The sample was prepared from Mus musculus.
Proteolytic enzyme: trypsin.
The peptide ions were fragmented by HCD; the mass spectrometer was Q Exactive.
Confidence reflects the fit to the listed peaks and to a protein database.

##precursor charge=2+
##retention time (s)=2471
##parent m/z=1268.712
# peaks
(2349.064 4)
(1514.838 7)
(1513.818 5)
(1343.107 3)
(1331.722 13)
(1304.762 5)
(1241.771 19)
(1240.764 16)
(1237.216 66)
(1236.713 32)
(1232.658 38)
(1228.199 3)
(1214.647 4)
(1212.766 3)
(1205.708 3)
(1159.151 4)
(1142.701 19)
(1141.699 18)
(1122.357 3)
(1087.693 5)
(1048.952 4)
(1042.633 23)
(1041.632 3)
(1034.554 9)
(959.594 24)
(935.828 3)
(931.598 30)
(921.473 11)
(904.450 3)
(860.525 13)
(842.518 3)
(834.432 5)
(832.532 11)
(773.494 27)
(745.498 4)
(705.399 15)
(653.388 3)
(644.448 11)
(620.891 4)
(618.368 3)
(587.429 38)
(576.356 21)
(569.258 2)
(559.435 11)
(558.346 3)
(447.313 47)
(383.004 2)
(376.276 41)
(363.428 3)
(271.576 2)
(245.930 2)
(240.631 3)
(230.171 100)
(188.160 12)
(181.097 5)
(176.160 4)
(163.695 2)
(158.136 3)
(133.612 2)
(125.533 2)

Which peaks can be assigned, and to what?
m/z 230.171: cleaved tag
m/z 376.276: y1
m/z 447.313: y2
m/z 558.346: y3-H2O
m/z 559.435: a1
m/z 576.356: y3
m/z 587.429: b1
m/z 644.448: b2
m/z 705.399: y4
m/z 745.498: a3
m/z 773.494: b3
m/z 832.532: a4
m/z 842.518: b4-H2O
m/z 860.525: b4
m/z 904.450: y6-NH3
m/z 921.473: y6
m/z 931.598: a5
m/z 959.594: b5
m/z 1034.554: y7
m/z 1042.633: b6-CH4SO
m/z 1141.699: b7-CH4SO
m/z 1142.701: b7-CH4SO M+1
m/z 1205.708: b7
m/z 1214.647: y9-H2O
m/z 1232.658: y9
m/z 1236.713: precursor-CH4SO^2
m/z 1237.216: precursor-CH4SO^2 M+1
m/z 1240.764: b8-CH4SO
m/z 1241.771: b8-CH4SO M+1
m/z 1304.762: b8
m/z 1331.722: y10

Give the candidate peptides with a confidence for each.
  (+229.16)-K(+229.16)GESVM(+15.99)VVPTLSEEEAK(+229.16), 99%

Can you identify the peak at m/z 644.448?
Peak m/z 644.448 -> b2: the first 2 residues (KG), charge 1+.